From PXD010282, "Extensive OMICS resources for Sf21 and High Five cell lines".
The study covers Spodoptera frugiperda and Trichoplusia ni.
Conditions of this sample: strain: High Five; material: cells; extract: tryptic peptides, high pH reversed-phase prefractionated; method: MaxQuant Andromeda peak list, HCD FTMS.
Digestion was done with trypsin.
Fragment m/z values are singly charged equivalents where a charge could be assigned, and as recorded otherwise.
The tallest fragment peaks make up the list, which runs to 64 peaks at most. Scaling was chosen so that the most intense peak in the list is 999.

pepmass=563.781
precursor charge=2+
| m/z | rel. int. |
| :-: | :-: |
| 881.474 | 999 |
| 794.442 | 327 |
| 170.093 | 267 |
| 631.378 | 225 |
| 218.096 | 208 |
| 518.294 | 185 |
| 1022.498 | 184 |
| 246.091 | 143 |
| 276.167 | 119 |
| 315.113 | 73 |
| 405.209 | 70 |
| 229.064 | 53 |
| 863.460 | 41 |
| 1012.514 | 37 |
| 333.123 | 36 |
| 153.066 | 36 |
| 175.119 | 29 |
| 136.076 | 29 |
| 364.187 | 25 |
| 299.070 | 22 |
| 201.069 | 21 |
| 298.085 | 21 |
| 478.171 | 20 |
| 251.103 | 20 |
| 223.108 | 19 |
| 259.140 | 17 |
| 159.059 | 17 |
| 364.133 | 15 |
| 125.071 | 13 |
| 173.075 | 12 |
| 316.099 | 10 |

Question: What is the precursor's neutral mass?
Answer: Applying (m/z − 1.00728) × 2 yields 1125.547 Da.

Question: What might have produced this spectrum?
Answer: NMSYLLETR, confident

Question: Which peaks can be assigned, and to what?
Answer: 175.12 (y1 +R) | 276.17 (y2 +T) | 405.21 (y3 +E) | 518.29 (y4 +L) | 631.38 (y5 +L) | 794.44 (y6 +Y) | 881.47 (y7 +S) | 1012.51 (y8 +M) | 246.09 (b2 +NM) | 333.12 (b3 +S) | 259.14 (y2-NH3) | 863.46 (y7-H2O) | 229.06 (b2-NH3) | 315.11 (b3-H2O) | 316.10 (b3-NH3) | 478.17 (b4-H2O) | 218.10 (a2) | 223.11 (int(SY-CO)) | 251.10 (int(SY)) | 364.19 (int(SYL)) | 136.08 (Imm-Y)

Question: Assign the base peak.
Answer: m/z 881.474 is assigned as y7, that is, the last 7 residues (SYLLETR), charge 1+.